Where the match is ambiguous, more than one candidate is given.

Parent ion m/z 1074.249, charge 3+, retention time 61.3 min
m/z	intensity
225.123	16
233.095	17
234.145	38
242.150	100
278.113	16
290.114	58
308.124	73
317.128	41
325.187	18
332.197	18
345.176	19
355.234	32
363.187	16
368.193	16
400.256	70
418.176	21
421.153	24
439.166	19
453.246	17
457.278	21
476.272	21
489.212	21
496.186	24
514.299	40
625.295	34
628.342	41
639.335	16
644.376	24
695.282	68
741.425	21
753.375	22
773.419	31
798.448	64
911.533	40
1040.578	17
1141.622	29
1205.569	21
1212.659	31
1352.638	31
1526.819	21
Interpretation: LQIFAAEPNLQGDLAISGGLATELGLNGGPGVK
Confidence: very likely, 90%
Lower-ranked matches: none
Modifications: none | Formula: C143H234N38O46 | Matched intensity: 54% | Bond coverage: 15 of 32 | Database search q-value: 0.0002
Identified fragments: 400.256: y4, 457.278: y5, 514.299: y6, 628.342: y7, 741.425: y8, 798.448: y9, 911.533: y10, 1040.578: y11, 1141.622: y12, 1212.659: y13, 1526.819: y17, 242.150: b2, 355.234: b3, 644.376: b6, 773.419: b7, 225.123: b2-NH3, 325.187: PNL internal, 332.197: IFA internal, 453.246: PNLQ internal, 625.295: PNLQGD internal

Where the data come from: Organism: Vibrio anguillarum. The protease used was trypsin. These are HCD spectra acquired on Q Exactive.